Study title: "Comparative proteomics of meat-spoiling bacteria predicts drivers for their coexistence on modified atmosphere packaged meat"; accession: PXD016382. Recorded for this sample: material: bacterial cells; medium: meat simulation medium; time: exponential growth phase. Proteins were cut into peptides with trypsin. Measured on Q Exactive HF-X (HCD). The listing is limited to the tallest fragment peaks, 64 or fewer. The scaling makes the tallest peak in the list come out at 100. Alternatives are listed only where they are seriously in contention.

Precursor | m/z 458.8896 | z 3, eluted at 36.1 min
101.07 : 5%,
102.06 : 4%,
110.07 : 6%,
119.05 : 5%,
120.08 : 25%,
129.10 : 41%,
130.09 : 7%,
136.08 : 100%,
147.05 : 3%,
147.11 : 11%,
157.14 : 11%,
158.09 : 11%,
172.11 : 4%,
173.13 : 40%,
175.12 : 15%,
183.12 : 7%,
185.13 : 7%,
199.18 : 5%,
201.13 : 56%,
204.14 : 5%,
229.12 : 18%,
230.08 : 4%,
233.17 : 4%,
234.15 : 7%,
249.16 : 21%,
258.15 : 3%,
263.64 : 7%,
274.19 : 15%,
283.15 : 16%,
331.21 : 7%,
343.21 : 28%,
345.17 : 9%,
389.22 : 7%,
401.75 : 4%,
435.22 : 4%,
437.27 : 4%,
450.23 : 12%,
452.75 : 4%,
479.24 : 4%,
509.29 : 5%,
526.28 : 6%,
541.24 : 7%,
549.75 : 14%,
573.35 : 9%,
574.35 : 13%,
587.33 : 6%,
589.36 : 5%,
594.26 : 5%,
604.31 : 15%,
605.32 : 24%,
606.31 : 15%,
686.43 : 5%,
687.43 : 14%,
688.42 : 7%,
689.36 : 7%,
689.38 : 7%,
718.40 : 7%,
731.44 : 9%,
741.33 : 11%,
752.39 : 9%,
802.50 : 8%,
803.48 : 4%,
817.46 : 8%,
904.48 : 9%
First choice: YLNDKFDNMSK
Conf.: 99%
Modified residues: none
Formula: C60H91N15O20S
Mass error: +13.4 ppm
Share of listed intensity explained: 33%
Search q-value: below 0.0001
Neutral mass: 1373.647 Da
Ion assignments: 147.11: y1 +K | 234.15: y2 +S | 479.24: y4 +NM | 594.26: y5 +D | 741.33: y6 +F | 435.22: y7++ +K | 549.75: y9++ +ND | 129.10: y1-H2O | 130.09: y1-NH3 | 541.24: y9-NH3++ | 249.16: a2 | 120.08: imm. F | 136.08: imm. Y